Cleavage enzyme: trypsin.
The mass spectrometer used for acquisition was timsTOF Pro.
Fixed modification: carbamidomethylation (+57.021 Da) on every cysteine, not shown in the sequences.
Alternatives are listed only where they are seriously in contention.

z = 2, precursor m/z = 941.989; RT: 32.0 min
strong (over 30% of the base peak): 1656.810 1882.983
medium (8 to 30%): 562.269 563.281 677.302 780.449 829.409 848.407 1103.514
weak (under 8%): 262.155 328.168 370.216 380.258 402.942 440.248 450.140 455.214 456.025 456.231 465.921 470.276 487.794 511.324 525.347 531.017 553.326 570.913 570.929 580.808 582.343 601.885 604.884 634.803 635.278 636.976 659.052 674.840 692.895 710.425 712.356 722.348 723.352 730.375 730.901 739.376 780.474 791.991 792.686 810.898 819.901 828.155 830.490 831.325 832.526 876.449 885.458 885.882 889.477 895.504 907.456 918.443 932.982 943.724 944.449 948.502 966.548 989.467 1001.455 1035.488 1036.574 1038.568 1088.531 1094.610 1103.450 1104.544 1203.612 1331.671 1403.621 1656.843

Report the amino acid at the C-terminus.
The residue is arginine (R).

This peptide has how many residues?
A total of 19 residues.

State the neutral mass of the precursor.
Neutral mass: 1881.963 Da; formula: (m/z − 1.00728) × 2.

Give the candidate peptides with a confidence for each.
- ILPTGAGAVNAAGLDHYSR - almost certain, 99%

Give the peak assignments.
1656.81 y(17)
829.41 y(7)-H2O
677.30 y(5)
1103.51 y(10)
562.27 y(4)
780.45 b(9)
932.98 precursor-H2O++
819.90 y(17)-H2O++
262.16 y(2)
918.44 y(8)
885.46 y(18)++
876.45 y(18)-H2O++
989.47 y(9)
553.33 b(6)
948.50 b(11)-NH3
1036.57 b(12)

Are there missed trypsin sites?
No.

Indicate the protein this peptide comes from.
Beta-glucosidase (CCNA_02220, A0A0H3C9V1), residues 120 to 138.

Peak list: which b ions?
b6, b9 and b12.